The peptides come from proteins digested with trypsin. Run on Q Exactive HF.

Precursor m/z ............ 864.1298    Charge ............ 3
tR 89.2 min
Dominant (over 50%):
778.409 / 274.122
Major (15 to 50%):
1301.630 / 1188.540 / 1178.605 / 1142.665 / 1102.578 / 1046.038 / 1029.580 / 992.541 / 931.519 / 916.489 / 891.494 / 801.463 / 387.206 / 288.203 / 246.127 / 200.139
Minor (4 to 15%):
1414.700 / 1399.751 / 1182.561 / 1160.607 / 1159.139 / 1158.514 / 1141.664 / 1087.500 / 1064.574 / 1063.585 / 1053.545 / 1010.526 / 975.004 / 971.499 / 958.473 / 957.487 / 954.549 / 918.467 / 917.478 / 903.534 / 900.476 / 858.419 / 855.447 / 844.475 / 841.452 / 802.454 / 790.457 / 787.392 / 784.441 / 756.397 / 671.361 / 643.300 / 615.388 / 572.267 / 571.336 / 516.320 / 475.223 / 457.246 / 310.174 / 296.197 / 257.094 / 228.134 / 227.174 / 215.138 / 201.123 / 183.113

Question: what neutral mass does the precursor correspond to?
The expression (m/z − 1.00728) × 3 evaluates to 2589.368 Da.

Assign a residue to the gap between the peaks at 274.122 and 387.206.
The step is 113.084; leucine or isoleucine (L/I) has residue mass 113.084 and matches it.

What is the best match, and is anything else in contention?
LC(+57.02)ILAALLGNHILTESDLADFYK, very likely, 90%

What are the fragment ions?
y2	310.174
y3	457.246
y4	572.267
y5	643.300
y6	756.397
y9	1087.500
y10	1188.540
y11	1301.630
y12	1414.700
y16++	918.467
y17++	975.004
y18++	1010.526
y19++	1046.038
y20++	1102.578
y21++	1159.139
b2	274.122
b3	387.206
b5	571.336
a2	246.127
Probably mixed in: IGIGAQMIGIAQGSLDATIPYTLER [z=3] - y6 778.409, b8 784.441, y7 891.494, b10 954.549, y8 992.541, y10 1178.605